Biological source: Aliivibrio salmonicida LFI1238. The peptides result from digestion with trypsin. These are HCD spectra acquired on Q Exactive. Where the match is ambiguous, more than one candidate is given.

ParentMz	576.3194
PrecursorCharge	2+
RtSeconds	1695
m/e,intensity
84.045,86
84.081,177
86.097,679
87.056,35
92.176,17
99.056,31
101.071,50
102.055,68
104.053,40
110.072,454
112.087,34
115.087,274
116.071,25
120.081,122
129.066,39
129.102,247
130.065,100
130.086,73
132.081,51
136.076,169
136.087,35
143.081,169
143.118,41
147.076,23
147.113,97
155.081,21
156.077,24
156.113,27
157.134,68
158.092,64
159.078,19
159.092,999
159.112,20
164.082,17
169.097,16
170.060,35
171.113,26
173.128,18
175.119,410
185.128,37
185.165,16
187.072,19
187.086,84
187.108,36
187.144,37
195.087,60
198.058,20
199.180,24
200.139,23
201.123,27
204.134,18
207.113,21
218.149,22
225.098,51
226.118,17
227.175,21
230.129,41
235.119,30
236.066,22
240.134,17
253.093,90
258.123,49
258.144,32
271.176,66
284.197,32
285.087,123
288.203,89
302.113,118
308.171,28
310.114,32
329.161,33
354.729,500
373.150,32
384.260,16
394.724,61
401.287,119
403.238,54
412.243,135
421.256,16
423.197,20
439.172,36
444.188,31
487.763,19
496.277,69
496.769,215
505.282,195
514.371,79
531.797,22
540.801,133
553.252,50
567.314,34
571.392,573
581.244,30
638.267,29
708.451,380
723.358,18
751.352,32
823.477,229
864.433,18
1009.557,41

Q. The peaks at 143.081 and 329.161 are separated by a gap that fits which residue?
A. Delta = 186.080; match: tryptophan (W) (residue mass 186.079).

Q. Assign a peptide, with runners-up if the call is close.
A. AAWDHGIILR
Estimated confidence: 99%

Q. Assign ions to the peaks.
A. y1 = 175.119, y2 = 288.203, y3 = 401.287, y4 = 514.371, y5 = 571.392, y6 = 708.451, y6^2+ = 354.729, y7 = 823.477, y7^2+ = 412.243, y8 = 1009.557, y8^2+ = 505.282, y9^2+ = 540.801, b2 = 143.081, b3 = 329.161, b4 = 444.188, b5 = 581.244, b6 = 638.267, b7 = 751.352, b8 = 864.433, y1-17 = 158.092, y2-17 = 271.176, y3-17 = 384.260, y7-18^2+ = 403.238, y8-18^2+ = 496.277, y8-17^2+ = 496.769, y9-18^2+ = 531.797, a2 = 115.087, a5 = 553.252, a7 = 723.358, precursor-18^2+ = 567.314, int(GI-28) = 143.118, int(GI) = 171.113, int(HG) = 195.087, int(II-28) = 199.180, int(DH-28) = 225.098, int(II) = 227.175, int(AW-28) = 230.129, int(DH) = 253.093, int(AW) = 258.123, int(GII) = 284.197, int(WD) = 302.113, int(HGI) = 308.171, int(DHG) = 310.114, int(AWD) = 373.150, int(HGII) = 421.256, int(DHGI) = 423.197, int(WDH) = 439.172, immonium L/I = 86.097, immonium H = 110.072, immonium R-17 = 112.087, immonium W = 159.092

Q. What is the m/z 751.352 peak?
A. Peak m/z 751.352 -> b7: the first 7 residues (AAWDHGI), charge 1+.

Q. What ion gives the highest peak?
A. The signal at m/z 159.092 corresponds to immonium W, namely the immonium ion of tryptophan.